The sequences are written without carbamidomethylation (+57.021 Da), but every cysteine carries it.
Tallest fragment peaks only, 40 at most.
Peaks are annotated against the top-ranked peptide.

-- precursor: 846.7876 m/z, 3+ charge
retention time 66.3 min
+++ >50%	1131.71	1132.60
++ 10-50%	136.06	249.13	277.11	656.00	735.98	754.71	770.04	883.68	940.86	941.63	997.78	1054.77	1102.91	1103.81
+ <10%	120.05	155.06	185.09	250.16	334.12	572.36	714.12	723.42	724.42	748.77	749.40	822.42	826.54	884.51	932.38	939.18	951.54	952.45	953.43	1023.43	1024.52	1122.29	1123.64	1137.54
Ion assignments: y19++ 1131.71, y18+++ 735.98, a2 249.13, y15++ 940.86, y14++ 883.68, Imm-Y 136.06, y16++ 997.78, y17++ 1054.77, y19+++ 754.71, b2 277.11, y18++ 1102.91, y10++ 656.00, y12++ 770.04, y6 723.42, y13++ 826.54, b3 334.12, y1 185.09
ID: IYGPNIDNIIDR[Label:13C(6)15N(4)]EYELQILAR[Label:13C(6)15N(4)] (99%)
Modified residues: a heavy SILAC label on R12 and a heavy SILAC label on R21
Formula: C101[13C]12H180N22[15N]8O35
Theoretical neutral mass: 2537.3393 Da
Precursor mass error: +0.7 ppm
Backbone bonds with an ion: 11 of 20
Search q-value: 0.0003
Protein's organism: Saccharomyces cerevisiae
Observed mass: 2537.341 Da

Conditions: The material is from Saccharomyces cerevisiae. Conditions of this sample: material: chromatin fraction. Protease: trypsin. Run on Orbitrap Fusion, fragmented with HCD. MS2 resolution: low (0.5 m/z tolerance).